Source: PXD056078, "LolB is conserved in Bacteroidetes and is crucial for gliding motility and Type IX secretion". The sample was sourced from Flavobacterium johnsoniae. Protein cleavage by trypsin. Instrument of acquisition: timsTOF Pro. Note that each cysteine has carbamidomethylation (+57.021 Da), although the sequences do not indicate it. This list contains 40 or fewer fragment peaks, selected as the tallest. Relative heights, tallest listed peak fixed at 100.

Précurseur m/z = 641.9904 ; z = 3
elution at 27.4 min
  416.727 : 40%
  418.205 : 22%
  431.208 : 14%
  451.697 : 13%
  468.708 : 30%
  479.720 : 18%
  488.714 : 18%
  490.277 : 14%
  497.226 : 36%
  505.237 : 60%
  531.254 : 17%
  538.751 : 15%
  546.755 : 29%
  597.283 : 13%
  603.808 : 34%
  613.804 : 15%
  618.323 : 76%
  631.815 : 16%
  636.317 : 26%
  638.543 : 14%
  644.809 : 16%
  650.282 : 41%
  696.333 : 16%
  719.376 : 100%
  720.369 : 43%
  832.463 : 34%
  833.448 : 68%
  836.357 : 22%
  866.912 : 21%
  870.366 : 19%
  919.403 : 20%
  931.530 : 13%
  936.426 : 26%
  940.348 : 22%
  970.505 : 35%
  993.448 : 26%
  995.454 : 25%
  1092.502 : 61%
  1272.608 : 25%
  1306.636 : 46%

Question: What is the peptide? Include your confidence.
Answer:
  TNRYDANTGVLTISENR, 99%

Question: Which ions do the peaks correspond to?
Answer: 418.205 [y3 +ENR]; 505.237 [y4 +S]; 618.323 [y5 +I]; 719.376 [y6 +T]; 832.463 [y7 +L]; 416.727 [y7 2+]; 931.530 [y8 +V]; 650.282 [b5]; 936.426 [b8 +ANT]; 468.708 [b8 2+]; 993.448 [b9 +G]; 497.226 [b9 2+]; 1092.502 [b10 +V]; 546.755 [b10 2+]; 1306.636 [b12 +LT]; 919.403 [b8-NH3]; 488.714 [b9-NH3 2+]; 644.809 [b12-H2O 2+]; 866.912 [b16-NH3 2+]; 636.317 [p-NH3 3+]

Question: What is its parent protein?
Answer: Nitric oxide reductase, NorZ apoprotein (SAMN05444388_105159, A0A1M5NX69), residues 129 to 145.

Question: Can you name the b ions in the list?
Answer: b5, b8, b9, b10 and b12.

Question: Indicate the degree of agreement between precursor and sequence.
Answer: Expected m/z 641.9888; deviation +2.5 ppm.

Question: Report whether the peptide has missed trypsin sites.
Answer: 1; cleavage was missed after R3.